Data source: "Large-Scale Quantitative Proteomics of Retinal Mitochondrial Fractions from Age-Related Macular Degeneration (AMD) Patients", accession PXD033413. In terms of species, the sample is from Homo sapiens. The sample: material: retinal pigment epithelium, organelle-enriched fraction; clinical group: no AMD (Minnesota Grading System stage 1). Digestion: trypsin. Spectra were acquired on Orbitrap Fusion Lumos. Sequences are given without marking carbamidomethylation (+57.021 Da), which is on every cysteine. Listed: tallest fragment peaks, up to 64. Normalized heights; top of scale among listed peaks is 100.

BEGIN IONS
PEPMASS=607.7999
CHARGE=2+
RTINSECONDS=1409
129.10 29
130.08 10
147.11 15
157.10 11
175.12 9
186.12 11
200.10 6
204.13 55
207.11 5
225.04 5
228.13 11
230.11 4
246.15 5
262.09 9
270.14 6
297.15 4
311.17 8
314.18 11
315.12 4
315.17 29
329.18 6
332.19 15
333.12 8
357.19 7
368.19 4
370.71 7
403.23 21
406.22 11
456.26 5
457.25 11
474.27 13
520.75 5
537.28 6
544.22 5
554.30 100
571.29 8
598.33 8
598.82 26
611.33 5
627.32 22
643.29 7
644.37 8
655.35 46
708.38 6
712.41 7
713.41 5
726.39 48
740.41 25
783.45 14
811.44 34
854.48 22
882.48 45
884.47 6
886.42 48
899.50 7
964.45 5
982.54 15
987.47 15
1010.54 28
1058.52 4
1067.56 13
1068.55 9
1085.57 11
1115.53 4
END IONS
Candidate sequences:
#1 VGATCATPPNAR (confidence 99%)
Modified residues: only the fixed ones | Share of listed intensity explained: 40% | Protein match: Chondroadherin-like protein (CHADL, Q6NUI6) | Species: Homo sapiens | Observed mass: 1213.585 Da
Peak identities:
  175.12 y1+
  246.15 y2+
  457.25 y4+
  554.30 y5+
  655.35 y6+
  726.39 y7+
  886.42 y8+
  987.47 y9+
  1115.53 y11+
  157.10 b2+
  228.13 b3+
  329.18 b4+
  537.28 y5-NH3+
  708.38 y7-H2O+
  520.75 y10-H2O++
  311.17 b4-H2O+
  643.29 b7-H2O+
  129.10 a2+
  230.11 internal GAT
  270.14 internal ATP
  333.12 internal ATC